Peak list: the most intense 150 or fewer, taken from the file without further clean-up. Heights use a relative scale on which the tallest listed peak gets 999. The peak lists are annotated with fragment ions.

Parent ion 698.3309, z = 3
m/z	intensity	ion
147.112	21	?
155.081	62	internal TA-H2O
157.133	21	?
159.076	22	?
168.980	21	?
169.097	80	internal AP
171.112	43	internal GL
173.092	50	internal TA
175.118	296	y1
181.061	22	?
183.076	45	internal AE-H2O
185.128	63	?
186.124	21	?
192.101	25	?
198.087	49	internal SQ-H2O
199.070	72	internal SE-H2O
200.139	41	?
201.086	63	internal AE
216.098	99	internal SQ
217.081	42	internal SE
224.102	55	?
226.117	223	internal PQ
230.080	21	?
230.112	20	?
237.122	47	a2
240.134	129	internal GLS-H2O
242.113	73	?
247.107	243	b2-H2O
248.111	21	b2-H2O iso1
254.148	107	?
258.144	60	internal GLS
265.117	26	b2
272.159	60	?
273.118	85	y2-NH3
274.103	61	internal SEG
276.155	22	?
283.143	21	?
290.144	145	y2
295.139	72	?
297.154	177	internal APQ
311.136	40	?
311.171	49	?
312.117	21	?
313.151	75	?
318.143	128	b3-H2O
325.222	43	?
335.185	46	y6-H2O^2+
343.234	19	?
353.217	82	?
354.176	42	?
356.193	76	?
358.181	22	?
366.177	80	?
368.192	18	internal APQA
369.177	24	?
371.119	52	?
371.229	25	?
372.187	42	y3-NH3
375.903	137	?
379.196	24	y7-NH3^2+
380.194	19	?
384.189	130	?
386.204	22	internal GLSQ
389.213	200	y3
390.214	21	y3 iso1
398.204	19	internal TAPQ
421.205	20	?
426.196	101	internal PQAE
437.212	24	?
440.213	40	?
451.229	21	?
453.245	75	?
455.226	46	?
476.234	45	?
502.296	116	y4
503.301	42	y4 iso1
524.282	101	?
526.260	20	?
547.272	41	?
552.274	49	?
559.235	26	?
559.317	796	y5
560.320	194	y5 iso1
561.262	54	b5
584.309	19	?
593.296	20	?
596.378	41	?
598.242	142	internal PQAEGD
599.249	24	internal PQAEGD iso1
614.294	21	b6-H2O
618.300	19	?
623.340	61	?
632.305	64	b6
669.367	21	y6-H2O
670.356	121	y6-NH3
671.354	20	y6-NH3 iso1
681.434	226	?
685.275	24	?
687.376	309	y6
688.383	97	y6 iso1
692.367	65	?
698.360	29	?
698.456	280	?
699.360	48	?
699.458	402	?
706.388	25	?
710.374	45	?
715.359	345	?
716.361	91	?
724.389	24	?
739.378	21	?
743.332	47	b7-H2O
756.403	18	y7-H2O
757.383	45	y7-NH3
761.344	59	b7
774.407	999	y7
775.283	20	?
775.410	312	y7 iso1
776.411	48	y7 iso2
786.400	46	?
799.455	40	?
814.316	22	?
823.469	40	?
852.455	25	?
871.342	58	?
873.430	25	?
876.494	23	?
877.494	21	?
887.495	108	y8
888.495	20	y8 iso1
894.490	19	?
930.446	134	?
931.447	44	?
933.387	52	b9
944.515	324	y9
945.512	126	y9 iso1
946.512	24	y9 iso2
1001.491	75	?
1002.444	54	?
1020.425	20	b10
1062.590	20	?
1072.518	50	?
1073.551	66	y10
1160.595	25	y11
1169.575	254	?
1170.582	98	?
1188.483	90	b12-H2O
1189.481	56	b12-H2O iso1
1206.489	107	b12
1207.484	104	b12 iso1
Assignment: YTAPQAEGDSEGLSQGLVDR, 99%
Modifications: none | Formula: C87H137N25O35 | Cleavages seen: 15 of 19 | Measured neutral mass: 2091.971 Da | Order taken from the database: Y1-T2, A3-Q5, G8-D9

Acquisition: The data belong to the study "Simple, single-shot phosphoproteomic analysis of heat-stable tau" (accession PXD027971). Organisms in this study: Macaca mulatta and Rattus norvegicus. Sample conditions: material: dorsolateral prefrontal cortex; time: 19.5 years of age; age group: aged, low tau phosphorylation; extract: heat-stable fraction, total lysate (unenriched). The protease here was trypsin. The instrument was Q Exactive.